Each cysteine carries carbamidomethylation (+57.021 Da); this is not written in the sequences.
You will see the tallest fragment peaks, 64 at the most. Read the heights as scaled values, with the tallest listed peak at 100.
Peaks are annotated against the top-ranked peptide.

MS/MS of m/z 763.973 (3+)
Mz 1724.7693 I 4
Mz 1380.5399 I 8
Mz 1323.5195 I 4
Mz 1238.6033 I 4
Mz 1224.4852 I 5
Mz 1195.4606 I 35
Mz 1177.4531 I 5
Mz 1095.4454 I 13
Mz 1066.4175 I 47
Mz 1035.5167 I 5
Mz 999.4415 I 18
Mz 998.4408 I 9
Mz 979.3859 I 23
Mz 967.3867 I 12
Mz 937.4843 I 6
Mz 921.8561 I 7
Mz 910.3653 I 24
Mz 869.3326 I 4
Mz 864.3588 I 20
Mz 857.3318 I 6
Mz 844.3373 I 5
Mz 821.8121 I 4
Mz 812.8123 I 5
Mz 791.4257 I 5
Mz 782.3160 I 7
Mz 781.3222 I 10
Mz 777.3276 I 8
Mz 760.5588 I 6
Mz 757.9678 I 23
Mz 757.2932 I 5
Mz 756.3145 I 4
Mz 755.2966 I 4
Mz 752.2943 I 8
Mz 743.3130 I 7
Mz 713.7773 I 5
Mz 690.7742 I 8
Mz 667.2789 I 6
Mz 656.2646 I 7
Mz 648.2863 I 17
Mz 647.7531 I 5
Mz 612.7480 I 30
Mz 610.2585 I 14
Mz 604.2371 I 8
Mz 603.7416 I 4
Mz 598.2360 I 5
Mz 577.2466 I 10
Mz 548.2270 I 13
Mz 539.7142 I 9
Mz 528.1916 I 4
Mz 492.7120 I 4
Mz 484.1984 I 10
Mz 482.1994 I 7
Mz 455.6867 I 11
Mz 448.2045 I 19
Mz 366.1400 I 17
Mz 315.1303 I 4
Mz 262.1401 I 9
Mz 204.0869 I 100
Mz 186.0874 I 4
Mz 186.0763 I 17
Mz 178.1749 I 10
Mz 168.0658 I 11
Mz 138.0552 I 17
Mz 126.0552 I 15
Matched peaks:
y_2 +DK 262.1401
y_4 +GE 448.2045
y_5 +E 577.2466
y_6 +A 648.2863
y_7 +E 777.3276
y_8 +S 864.3588
y_9 +D 979.3859
y_10 +S 1066.4175
y_11 +E 1195.4606
y_11^2 598.2360
y_12 +Q 1323.5195
y_13 +G 1380.5399
y_13^2 690.7742
b_4 482.1994
b_5 +Q 610.2585
b_6 +G 667.2789
b_7 +N 781.3222
y_11-18 1177.4531
b_11-17^2 603.7416
b_15-17^2 812.8123
p-17^3 757.9678
EQG internal 315.1303
Suggested sequence: HQSEQGNQGQESDSEAEGEDK with an M+1 precursor [90%]
PTMs: none
Calculated monoisotopic mass: 2287.9061 Da
Cleavages seen: 15 of 20

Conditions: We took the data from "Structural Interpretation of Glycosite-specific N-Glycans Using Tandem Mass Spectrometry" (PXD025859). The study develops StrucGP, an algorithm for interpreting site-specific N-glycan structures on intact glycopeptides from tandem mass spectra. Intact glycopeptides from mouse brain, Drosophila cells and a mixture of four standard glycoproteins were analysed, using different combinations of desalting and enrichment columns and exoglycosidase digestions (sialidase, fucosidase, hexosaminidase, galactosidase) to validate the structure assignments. Recorded for this sample: organism: Mus musculus; material: brain; treatment: untreated; extract: MAX glycopeptide enrichment. Digested with trypsin. For these measurements the instrument was Orbitrap Fusion Lumos and fragmentation was done by HCD.